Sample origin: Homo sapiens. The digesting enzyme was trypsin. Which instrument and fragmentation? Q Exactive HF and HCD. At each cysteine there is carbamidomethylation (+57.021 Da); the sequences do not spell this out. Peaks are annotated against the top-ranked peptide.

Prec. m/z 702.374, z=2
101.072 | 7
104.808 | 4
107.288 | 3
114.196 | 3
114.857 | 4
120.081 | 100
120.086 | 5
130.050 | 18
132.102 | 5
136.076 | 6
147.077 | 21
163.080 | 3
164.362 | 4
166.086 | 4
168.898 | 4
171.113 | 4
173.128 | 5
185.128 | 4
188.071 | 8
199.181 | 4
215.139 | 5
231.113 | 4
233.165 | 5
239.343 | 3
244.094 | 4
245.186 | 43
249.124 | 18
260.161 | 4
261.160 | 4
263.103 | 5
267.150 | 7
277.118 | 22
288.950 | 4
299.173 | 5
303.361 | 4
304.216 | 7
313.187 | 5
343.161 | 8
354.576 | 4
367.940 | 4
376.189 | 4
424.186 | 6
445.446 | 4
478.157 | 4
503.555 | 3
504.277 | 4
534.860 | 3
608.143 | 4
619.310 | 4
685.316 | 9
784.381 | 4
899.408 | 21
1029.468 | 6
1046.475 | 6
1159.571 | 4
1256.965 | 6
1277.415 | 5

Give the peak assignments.
132.102: y1 +L, 245.186: y2 +L, 185.128: b2 +LA, 313.187: b3 +Q, 685.316: b6 +ENE, 784.381: b7 +V, 899.408: b8 +D, 1046.475: b9 +F, 1159.571: b10 +I, 233.165: internal-FI-28, 244.094: internal-EN, 261.160: internal-FI, 263.103: internal-DF, 343.161: internal-NEV, 376.189: internal-DFI, 101.072: imm(Q), 120.081: imm(F)

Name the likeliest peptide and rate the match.
LAQENEVDFILL (firm)

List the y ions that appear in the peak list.
y1 and y2.

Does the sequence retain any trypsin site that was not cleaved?
No.

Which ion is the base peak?
m/z 120.081 is assigned as imm(F), that is, the immonium ion of phenylalanine.